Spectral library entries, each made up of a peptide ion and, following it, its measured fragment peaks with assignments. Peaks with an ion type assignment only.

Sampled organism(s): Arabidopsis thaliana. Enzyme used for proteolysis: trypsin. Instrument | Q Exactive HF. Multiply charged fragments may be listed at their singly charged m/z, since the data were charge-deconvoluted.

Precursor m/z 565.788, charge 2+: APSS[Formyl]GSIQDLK
84.0448 (1) = Q-NH3 immonium, 84.0813 (9) = K-NH3 immonium, 86.0969 (21) = L/I immonium, 101.0710 (1) = Q immonium,
129.1025 (25) = y1-H2O, 130.0860 (8) = y1-NH3, 141.1021 (45) = a2, 147.1126 (24) = y1,
157.0970 (8) = int. PS-CO, 169.0970 (28) = b2, 185.0916 (10) = int. PS, 228.1348 (1) = a3,
244.0927 (1) = int. QD, 256.1286 (5) = b3, 258.1442 (2) = int. GSI, 260.1963 (31) = y2,
347.1176 (1) = int. SS[Formyl]GS, 353.1458 (4) = b4-H2O, 357.1772 (2) = int. IQD, 375.2234 (8) = y3,
503.2823 (6) = y4, 556.7817 (4) = p-H2O(2+), 616.3672 (2) = y5, 703.4006 (4) = y6,
760.4210 (8) = y7, 857.4344 (4) = y8-H2O, 871.3829 (2) = b9, 875.4455 (17) = y8,
944.4586 (2) = y9-H2O, 962.4767 (60) = y9, 1041.5162 (6) = y10-H2O, 1059.5306 (100) = y10
P(correct): 90%

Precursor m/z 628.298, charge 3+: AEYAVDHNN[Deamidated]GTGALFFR
136.0757 (50) = Y immonium, 173.0921 (59) = a2, 175.1191 (10) = y1, 201.0870 (46) = b2,
207.1127 (10) = int. YA-CO, 225.0990 (3) = int. DH-CO, 235.1072 (11) = int. YA, 252.1087 (4) = int. HN,
253.0931 (9) = int. DH, 322.1870 (7) = y2, 346.1382 (3) = b3-H2O, 352.1616 (4) = int. VDH,
364.1498 (14) = b3, 367.1353 (5) = int. DHN, 423.1953 (3) = int. AVDH, 435.1844 (4) = b4,
452.2269 (2) = y3-NH3, 466.2010 (3) = int. VDHN, 469.2557 (23) = y3, 582.3409 (20) = y4,
608.8002 (3) = y11-H2O(2+), 609.2910 (4) = y11-NH3(2+), 649.2798 (4) = b6, 653.3798 (8) = y5,
675.3137 (24) = y12(2+), 710.4001 (19) = y6, 811.4528 (5) = y7, 832.8940 (16) = y15-H2O(2+),
833.3956 (38) = y15-NH3(2+), 868.4700 (26) = y8, 965.4865 (4) = y9-H2O, 983.4966 (24) = y9,
1079.5157 (6) = y10-H2O, 1097.5359 (31) = y10, 1234.5969 (43) = y11, 1331.6082 (11) = y12-H2O,
1349.6187 (5) = y12, 1430.6797 (13) = y13-H2O, 1448.6920 (36) = y13, 1501.7075 (18) = y14-H2O,
1519.7284 (62) = y14, 1682.7911 (100) = y15, 1793.8235 (8) = y16-H2O
P(correct): 98%

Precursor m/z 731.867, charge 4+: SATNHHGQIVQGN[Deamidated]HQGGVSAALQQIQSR
230.1154 (1) = int. SAA, 242.1494 (5) = int. QI, 257.1233 (2) = int. QQ, 262.1506 (7) = y2,
370.2109 (1) = int. LQQ, 371.2043 (6) = y6-H2O(2+), 373.1824 (2) = y3-NH3, 390.2089 (18) = y3,
503.2935 (27) = y4, 613.3447 (3) = y5-H2O, 614.3286 (4) = y5-NH3, 631.3527 (32) = y5,
648.2917 (3) = b6, 741.4012 (2) = y6-H2O, 741.8489 (2) = b14(2+), 742.3826 (15) = y6-NH3,
759.4109 (54) = y6, 833.3665 (9) = b8, 855.4677 (5) = y7-NH3, 872.4951 (19) = y7,
876.4475 (1) = y17(2+), 903.4319 (2) = b18-H2O(2+), 918.4490 (5) = a9, 943.5331 (7) = y8,
946.4447 (10) = b9, 1014.5802 (3) = y9, 1045.5175 (8) = b10, 1101.6019 (4) = y10,
1147.5615 (5) = b23(2+), 1173.5771 (4) = b11, 1314.7184 (2) = y13, 1345.6321 (2) = b13,
1482.6943 (1) = b14, 1610.7426 (5) = b15, 1667.7524 (2) = b16, 1706.7938 (2) = b17-H2O,
1724.7815 (12) = b17, 1795.8589 (5) = a18, 1806.8350 (4) = b18-NH3, 1823.8512 (25) = b18,
1861.9200 (5) = y18-H2O, 1892.8701 (48) = b19-H2O, 1910.8872 (29) = b19, 1963.9100 (53) = b20-H2O,
1981.9189 (43) = b20, 2024.9572 (6) = a21, 2034.9392 (18) = b21-H2O, 2052.9583 (100) = b21,
2138.0569 (3) = a22, 2148.0376 (5) = b22-H2O, 2166.0415 (23) = b22, 2422.1702 (5) = b24
P(correct): 95%

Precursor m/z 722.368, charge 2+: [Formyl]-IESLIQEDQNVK
101.0712 (1) = Q immonium, 102.0554 (7) = E immonium, 114.0923 (3) = a1, 129.1029 (5) = y1-H2O,
130.0864 (6) = y1-NH3, 142.0865 (2) = b1, 147.1127 (12) = y1, 173.1284 (6) = int. SL-CO,
199.1798 (4) = int. LI-CO, 201.1233 (6) = int. SL, 227.1758 (3) = int. LI, 242.1498 (5) = int. IQ,
244.0921 (1) = int. DQ, 246.1805 (4) = y2, 253.1190 (1) = b2-H2O, 258.1082 (1) = int. QE,
271.1288 (31) = b2, 330.1660 (5) = a3, 340.1501 (100) = b3-H2O, 343.1982 (2) = y3-NH3,
358.1613 (44) = b3, 360.2239 (9) = y3, 373.1360 (2) = int. QED, 430.7096 (2) = y7(2+),
443.2494 (3) = a4, 453.2345 (62) = b4-H2O, 470.2726 (2) = y4-H2O, 471.2460 (27) = b4,
487.1777 (1) = int. EDQN, 488.2824 (8) = y4, 584.3303 (5) = b5, 603.3098 (16) = y5,
713.3638 (1) = p-H2O(2+), 732.3526 (30) = y6, 842.4011 (10) = y7-H2O, 843.3830 (24) = y7-NH3,
860.4106 (55) = y7, 938.4542 (3) = b8-H2O, 939.4313 (1) = b8-NH3, 955.4890 (1) = y8-H2O,
956.4637 (2) = b8, 973.4949 (66) = y8, 1086.5768 (9) = y9, 1173.6047 (6) = y10
P(correct): 90%